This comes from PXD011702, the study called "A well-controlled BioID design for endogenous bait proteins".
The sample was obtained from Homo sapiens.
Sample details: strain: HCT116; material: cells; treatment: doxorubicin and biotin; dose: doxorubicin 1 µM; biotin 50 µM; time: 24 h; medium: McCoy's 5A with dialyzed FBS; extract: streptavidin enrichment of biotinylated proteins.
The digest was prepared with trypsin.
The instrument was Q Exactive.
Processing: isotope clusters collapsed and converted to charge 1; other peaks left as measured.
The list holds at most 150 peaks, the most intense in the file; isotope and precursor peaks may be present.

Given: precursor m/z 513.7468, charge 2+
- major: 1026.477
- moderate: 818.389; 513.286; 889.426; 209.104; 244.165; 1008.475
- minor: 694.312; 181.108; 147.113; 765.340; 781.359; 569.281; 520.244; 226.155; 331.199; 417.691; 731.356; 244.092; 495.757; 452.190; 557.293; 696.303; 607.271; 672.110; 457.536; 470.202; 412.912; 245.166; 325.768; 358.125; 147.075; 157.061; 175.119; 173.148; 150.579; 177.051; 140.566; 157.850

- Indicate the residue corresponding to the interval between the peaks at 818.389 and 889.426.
  A residue mass of 71.037, that of alanine (A), matches the observed gap of 71.037.

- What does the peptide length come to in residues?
  Residue count: 10.

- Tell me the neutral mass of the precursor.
  1025.479 Da, which is the difference m/z − 1.00728 multiplied by 2.

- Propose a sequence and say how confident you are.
  HASSSPESPK, probability 0.99

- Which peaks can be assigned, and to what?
  147.11 y1, 181.11 a2, 209.10 b2, 226.16 y2-H2O, 244.17 y2, 245.17 y2 isotope, 331.20 y3, 452.19 b5-H2O, 470.20 b5, 557.29 y5, 696.30 b7, 731.36 y7, 818.39 y8, 889.43 y9